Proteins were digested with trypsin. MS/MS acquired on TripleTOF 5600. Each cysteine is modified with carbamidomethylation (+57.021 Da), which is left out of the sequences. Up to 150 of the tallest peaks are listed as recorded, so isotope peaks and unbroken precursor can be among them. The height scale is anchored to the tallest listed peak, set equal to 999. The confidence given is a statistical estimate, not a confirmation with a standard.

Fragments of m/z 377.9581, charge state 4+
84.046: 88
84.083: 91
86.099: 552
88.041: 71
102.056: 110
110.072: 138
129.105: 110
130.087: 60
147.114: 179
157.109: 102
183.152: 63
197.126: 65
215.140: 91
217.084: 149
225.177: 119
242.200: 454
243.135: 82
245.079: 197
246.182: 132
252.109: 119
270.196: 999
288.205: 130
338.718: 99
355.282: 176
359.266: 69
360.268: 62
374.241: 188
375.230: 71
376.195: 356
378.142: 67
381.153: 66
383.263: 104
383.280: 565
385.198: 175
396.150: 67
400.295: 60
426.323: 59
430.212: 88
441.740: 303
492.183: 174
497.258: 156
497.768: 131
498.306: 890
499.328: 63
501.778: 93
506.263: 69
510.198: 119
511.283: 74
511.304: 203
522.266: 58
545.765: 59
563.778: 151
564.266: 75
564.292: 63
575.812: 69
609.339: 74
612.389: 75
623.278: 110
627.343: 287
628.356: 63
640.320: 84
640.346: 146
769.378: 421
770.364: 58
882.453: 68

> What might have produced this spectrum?
RILDEIEEHNIK [99%]

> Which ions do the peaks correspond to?
147.11 y(1) +K
374.24 y(3) +NI
511.30 y(4) +H
640.35 y(5) +E
769.38 y(6) +E
385.20 y(6)^2
441.74 y(7)^2 +I
506.26 y(8)^2 +E
563.78 y(9)^2 +D
270.20 b(2) +RI
383.28 b(3) +L
498.31 b(4) +D
627.34 b(5) +E
130.09 y(1)-NH3
376.20 y(6)-H2O^2
497.26 y(8)-H2O^2
609.34 b(5)-H2O
242.20 a(2)
355.28 a(3)
215.14 internal EI-CO
217.08 internal DE-CO
243.14 internal EI
245.08 internal DE
252.11 internal HN
381.15 internal EHN
510.20 internal EEHN
84.05 Imm-E-H2O
84.08 Imm-K-NH3
86.10 Imm-L/I
88.04 Imm-D
102.06 Imm-E
110.07 Imm-H

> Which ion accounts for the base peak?
The ion b(2) accounts for m/z 270.196: the first 2 residues (RI), charge 1+.

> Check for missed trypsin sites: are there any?
Yes, 1; the enzyme did not cut after R1.

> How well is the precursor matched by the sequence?
A theoretical m/z of 377.9571 puts the error at +2.5 ppm.

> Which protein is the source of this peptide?
Septin-2 (SEPTIN2, Q15019), residues 198 to 209.